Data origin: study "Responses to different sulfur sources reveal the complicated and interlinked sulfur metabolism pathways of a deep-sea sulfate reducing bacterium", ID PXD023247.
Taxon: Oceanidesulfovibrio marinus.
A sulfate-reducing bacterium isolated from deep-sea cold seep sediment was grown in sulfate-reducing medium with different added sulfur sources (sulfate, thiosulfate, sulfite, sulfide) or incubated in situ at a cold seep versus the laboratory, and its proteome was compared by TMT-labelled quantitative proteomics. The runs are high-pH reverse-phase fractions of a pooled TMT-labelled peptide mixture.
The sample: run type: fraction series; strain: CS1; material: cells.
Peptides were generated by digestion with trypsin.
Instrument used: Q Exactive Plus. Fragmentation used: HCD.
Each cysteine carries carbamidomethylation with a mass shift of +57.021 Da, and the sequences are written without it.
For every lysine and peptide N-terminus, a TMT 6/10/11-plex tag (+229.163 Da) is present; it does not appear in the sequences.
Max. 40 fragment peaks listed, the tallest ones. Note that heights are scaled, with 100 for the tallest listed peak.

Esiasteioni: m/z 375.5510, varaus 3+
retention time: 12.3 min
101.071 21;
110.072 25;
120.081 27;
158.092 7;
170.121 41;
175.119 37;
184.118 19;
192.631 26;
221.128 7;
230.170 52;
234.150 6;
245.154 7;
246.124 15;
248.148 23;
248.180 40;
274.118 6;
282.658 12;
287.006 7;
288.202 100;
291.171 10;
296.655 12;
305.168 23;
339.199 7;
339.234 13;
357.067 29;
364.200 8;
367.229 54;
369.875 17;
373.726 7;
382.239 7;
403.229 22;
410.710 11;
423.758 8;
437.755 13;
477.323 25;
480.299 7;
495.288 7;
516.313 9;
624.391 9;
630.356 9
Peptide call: HQNLDLR
Assignment confidence: very high
Modified residues: only the fixed ones
Molecular formula: C45[13C]4H82N15[15N]O14
Theoretical neutral mass: 1123.6301 Da
Error: +1.0 ppm
Matched intensity: 59%
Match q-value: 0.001
Protein: Beta-phosphoglucomutase (DQK91_13155, A0A6P1ZF19)
Location: 357-363
Termini: one end was not made by the enzyme
Order not fixed by the main ion series: none
Identified fragments:
288.202: y2
367.229: b1
230.170: tag ion
175.119: y1
110.072: Imm-H
305.168: b3++
248.148: b2++
403.229: y3
101.071: Imm-Q
184.118: b1++
369.875: prec-NH3+++
339.234: a1
296.655: b3-NH3++
410.710: b5-NH3++
630.356: y5
516.313: y4
495.288: b2
158.092: y1-NH3